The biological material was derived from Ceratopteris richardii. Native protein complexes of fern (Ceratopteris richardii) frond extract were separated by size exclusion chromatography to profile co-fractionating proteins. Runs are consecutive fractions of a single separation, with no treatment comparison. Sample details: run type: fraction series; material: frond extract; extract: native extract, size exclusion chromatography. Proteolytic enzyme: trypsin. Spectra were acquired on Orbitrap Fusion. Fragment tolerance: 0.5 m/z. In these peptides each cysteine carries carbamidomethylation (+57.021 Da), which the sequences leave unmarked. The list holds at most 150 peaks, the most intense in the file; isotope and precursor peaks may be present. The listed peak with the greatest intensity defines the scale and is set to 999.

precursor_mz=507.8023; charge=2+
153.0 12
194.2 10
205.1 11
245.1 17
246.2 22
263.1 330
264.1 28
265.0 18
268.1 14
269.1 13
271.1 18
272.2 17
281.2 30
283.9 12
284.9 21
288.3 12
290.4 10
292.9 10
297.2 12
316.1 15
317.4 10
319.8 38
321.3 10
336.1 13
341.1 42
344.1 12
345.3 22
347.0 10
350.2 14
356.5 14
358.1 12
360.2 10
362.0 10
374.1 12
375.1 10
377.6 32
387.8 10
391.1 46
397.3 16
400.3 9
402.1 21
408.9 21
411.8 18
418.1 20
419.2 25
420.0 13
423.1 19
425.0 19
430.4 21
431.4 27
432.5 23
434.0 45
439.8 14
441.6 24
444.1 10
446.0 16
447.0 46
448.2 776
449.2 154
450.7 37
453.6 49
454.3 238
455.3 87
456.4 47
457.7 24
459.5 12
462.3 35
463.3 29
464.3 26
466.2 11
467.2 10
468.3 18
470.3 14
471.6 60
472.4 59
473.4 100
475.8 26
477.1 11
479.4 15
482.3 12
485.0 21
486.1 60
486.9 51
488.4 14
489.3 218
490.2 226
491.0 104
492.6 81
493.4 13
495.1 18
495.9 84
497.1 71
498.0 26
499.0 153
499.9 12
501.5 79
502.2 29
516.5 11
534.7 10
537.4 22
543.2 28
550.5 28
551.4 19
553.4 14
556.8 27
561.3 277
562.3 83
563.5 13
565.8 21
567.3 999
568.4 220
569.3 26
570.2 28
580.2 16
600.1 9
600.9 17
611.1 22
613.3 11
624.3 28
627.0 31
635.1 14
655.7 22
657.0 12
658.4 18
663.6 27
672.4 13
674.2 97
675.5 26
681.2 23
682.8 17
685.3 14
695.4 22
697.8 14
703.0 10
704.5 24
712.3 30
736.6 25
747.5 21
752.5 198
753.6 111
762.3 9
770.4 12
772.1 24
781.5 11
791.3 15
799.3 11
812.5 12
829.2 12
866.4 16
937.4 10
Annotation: 263.1 -> y2, 391.1 -> y3, 448.2 -> y4, 561.3 -> y5, 341.1 -> b3, 454.3 -> b4, 567.3 -> b5, 624.3 -> b6, 752.5 -> b7, 499.0 -> prec-H2O²⁺, 449.2 -> y4 M+1, 455.3 -> b4 M+1, 562.3 -> y5 M+1, 568.4 -> b5 M+1, 753.6 -> b7 M+1
Suggested sequence: LNLLIGQPF
Estimated confidence: 0.99
PTMs: none
Formula: C49H79N11O12
Error: -0.9 ppm
Bonds covered: 5 of 8
Species: Ceratopteris richardii
Neutral mass: 1013.590 Da
Termini: one end was not made by the enzyme
Residues the ladder does not order: L1-L3, P8-F9